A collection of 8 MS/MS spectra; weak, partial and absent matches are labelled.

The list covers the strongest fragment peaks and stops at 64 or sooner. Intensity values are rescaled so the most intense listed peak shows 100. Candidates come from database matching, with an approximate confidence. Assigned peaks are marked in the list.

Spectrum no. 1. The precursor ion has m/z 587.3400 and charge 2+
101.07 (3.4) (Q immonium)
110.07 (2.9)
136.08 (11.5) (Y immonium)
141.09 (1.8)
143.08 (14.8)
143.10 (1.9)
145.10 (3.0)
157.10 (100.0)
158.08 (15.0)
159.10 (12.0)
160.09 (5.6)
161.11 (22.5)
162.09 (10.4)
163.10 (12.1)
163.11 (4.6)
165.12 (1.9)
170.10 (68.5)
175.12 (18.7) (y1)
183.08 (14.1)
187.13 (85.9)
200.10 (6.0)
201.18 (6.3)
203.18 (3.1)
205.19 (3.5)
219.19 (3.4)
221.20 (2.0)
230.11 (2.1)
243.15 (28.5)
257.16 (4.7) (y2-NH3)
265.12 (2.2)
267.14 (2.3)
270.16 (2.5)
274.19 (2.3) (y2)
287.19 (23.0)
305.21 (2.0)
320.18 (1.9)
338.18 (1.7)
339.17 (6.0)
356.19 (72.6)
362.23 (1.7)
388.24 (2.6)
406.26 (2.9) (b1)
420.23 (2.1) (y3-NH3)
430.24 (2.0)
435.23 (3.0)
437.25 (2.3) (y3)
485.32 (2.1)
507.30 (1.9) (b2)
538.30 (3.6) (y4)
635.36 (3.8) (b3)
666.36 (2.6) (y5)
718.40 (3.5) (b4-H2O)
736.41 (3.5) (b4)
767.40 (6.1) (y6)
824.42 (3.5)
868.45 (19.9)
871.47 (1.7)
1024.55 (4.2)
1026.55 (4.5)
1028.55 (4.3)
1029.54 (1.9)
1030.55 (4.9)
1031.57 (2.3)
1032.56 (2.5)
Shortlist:
1. [+304.2054]-TTQTYVR isolated at M+1: 0.90

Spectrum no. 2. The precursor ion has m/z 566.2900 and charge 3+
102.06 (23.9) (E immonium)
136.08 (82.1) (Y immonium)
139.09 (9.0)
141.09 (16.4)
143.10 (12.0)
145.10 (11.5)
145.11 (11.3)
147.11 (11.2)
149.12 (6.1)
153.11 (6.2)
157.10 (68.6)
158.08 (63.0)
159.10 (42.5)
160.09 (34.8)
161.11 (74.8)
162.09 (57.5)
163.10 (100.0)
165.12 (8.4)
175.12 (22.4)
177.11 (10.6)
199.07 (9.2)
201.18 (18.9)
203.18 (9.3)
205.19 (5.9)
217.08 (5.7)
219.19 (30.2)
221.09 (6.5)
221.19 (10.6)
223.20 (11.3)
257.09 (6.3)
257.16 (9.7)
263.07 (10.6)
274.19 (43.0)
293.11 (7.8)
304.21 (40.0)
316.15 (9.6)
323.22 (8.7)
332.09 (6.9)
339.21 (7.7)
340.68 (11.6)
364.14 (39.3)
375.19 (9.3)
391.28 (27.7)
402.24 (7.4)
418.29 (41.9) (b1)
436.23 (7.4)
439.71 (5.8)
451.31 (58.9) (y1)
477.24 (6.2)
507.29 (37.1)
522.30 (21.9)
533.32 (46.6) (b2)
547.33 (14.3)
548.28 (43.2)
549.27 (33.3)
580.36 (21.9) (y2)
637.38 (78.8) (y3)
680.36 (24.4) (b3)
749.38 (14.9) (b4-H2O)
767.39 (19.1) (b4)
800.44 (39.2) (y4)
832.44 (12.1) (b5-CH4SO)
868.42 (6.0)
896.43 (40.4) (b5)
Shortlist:
1. [+304.2054]-IDM[+15.9949]SEYGEK[+304.2054] isolated at M+1: 0.99

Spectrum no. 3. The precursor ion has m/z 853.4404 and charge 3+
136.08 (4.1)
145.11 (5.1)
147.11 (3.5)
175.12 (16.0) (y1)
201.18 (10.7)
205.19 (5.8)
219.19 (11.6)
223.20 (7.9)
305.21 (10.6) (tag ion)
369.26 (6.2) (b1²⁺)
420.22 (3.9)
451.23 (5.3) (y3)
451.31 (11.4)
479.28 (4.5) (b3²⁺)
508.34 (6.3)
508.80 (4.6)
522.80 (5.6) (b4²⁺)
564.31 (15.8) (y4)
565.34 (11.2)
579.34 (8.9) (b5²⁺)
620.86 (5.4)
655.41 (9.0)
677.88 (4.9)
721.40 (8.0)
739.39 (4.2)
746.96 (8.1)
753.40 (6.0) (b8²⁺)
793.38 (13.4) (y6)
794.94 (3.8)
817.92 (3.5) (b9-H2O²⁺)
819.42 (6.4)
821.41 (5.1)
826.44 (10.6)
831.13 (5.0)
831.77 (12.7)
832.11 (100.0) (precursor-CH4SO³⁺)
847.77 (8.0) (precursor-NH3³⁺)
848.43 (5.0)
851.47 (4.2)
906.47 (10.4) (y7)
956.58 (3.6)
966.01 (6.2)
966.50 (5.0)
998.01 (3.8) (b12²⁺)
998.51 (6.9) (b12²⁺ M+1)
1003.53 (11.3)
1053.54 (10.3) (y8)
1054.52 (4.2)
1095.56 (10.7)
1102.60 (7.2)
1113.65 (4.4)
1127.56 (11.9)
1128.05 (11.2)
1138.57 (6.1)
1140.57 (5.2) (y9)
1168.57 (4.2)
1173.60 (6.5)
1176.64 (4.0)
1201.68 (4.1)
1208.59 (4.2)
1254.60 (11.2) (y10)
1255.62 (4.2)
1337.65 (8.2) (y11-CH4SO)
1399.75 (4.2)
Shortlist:
1. [+304.2054]-K[+304.2054]GM[+31.9898]SIM[+15.9949]NSFINDIFER: 0.90

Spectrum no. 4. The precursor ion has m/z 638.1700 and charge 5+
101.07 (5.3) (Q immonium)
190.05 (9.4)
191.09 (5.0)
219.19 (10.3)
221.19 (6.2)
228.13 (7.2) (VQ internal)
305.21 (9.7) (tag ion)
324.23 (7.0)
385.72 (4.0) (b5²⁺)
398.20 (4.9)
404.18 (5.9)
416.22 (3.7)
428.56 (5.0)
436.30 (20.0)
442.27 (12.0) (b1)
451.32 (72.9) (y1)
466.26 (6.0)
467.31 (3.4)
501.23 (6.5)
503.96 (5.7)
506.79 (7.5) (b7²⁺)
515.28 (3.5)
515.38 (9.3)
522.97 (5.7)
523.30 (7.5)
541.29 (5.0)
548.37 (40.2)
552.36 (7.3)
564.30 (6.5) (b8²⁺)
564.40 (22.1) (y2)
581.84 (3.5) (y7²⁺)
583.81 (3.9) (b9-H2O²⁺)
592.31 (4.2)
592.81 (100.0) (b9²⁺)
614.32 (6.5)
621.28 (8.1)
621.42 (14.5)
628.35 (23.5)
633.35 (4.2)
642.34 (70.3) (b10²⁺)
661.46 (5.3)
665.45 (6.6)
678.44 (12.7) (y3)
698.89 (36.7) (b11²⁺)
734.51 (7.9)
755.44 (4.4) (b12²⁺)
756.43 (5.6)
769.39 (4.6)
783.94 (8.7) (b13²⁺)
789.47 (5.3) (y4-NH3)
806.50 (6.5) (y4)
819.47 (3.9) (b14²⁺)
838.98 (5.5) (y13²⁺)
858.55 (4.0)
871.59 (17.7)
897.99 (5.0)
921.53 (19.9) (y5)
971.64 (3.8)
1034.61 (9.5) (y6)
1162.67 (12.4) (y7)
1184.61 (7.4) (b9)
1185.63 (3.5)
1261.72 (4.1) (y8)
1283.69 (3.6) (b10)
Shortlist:
1. [+304.2054]-HSALGLEDGVLLGASSLVQLDQNLK[+304.2054] isolated at M+1: 0.99

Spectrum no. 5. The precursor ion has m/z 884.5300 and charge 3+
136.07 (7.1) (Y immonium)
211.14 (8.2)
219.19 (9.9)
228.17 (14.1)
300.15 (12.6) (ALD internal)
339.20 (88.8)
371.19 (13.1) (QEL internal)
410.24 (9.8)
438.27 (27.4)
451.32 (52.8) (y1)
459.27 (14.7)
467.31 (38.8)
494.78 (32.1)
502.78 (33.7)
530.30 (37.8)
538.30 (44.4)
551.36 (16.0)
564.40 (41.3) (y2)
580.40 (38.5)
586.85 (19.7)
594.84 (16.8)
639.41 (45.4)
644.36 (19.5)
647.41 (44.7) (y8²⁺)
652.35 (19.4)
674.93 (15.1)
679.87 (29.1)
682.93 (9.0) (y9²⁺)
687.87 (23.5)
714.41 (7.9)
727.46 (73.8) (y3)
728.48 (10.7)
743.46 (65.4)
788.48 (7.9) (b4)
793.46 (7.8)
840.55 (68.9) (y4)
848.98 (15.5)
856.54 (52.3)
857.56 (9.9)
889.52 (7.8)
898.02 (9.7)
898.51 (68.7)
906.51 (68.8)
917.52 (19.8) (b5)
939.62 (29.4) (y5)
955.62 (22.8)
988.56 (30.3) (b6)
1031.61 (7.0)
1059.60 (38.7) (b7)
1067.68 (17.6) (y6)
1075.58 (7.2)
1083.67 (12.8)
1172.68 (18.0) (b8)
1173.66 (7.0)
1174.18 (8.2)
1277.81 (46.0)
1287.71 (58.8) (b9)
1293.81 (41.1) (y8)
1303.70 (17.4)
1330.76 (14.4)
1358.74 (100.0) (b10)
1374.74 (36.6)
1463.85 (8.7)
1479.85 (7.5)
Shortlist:
1. [+304.2054]-LQELEAALDAP[+15.9949]LQVLYLK[+304.2054]: 0.55
2. another sequence or form: 0.45

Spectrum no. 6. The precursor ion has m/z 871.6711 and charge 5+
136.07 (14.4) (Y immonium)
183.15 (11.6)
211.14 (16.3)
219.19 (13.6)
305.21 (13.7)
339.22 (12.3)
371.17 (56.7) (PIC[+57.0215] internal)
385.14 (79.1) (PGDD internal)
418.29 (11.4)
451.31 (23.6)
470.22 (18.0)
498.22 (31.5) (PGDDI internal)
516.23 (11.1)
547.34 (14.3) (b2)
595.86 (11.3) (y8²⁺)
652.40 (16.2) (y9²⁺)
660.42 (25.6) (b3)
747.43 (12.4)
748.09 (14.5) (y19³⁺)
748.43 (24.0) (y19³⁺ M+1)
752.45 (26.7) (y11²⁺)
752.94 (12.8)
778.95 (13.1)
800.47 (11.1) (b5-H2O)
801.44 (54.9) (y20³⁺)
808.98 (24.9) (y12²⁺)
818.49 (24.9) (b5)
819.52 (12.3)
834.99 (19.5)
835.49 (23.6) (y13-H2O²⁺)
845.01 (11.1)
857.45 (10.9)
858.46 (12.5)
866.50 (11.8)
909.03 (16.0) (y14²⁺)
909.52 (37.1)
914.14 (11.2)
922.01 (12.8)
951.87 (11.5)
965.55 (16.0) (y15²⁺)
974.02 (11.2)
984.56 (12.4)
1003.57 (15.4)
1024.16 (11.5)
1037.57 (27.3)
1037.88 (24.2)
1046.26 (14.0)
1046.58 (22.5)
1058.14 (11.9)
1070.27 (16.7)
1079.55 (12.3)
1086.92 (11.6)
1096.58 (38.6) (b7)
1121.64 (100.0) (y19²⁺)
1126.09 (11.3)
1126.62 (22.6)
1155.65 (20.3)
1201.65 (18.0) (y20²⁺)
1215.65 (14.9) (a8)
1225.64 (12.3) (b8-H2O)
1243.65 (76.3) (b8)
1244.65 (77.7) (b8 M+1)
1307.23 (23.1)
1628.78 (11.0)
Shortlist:
1. [+304.2054]-ELLSAYDFPGDDIPIC[+57.0215]PGSALQ[+0.9840]AIEAITANPTVK[+304.2054]R isolated at M+2: 0.85
2. another sequence or form: 0.15

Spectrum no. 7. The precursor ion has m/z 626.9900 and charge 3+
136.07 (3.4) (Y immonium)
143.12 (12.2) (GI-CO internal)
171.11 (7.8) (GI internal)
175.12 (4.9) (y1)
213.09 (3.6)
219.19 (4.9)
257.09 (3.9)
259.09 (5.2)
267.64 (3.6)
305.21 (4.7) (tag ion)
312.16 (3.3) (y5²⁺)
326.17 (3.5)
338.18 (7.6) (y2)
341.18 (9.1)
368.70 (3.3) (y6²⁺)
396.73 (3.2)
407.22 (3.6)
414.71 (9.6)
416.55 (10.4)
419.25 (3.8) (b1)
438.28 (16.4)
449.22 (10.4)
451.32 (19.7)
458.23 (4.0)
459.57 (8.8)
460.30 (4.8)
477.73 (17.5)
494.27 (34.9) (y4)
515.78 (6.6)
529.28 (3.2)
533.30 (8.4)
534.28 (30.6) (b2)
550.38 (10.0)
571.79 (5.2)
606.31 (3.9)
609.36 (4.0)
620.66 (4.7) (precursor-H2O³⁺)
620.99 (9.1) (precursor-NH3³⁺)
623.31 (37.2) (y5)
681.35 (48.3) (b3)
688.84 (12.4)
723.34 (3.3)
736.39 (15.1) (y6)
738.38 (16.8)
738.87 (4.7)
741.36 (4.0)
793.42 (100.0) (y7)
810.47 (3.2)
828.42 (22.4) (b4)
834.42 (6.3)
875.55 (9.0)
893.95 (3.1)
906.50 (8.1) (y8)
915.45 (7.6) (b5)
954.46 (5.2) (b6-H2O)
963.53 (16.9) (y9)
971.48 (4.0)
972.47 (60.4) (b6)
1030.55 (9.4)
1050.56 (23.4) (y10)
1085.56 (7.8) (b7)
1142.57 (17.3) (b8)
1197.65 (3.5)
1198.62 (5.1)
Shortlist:
1. [+304.2054]-NDFFSGIGLEGVYR isolated at M+1: 0.99

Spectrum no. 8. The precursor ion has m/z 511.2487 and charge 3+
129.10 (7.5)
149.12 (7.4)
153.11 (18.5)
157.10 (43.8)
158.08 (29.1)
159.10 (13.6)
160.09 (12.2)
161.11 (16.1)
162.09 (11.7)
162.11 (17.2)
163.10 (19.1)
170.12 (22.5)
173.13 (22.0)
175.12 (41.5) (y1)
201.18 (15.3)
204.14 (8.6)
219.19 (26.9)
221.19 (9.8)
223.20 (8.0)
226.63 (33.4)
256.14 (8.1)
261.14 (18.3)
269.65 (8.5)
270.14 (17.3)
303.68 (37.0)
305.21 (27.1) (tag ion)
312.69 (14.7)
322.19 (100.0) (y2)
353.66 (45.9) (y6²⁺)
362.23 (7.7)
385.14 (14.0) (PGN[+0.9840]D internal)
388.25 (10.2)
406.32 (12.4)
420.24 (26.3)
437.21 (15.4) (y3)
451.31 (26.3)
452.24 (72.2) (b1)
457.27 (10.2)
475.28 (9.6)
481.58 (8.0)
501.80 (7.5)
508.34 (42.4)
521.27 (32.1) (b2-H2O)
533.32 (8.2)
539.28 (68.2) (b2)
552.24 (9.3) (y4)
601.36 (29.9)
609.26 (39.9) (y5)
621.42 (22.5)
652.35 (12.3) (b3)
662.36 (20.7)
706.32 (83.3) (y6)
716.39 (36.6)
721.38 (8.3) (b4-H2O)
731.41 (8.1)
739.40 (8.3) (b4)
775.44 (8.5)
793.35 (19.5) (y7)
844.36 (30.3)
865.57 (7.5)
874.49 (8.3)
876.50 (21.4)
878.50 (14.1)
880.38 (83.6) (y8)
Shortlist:
1. [+304.2054]-M[+15.9949]SISSPGN[+0.9840]DFR: 0.98

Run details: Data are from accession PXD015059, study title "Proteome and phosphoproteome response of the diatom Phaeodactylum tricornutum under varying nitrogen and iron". Organism: Phaeodactylum tricornutum. Trypsin digestion, iTRAQ 8-plex labelling, fractionation, IMAC phosphopeptide enrichment for phospho runs, LC-MS/MS on LTQ Orbitrap Velos or Velos Pro. Cleavage enzyme: trypsin. Measurements were performed with LTQ Orbitrap Velos as the instrument.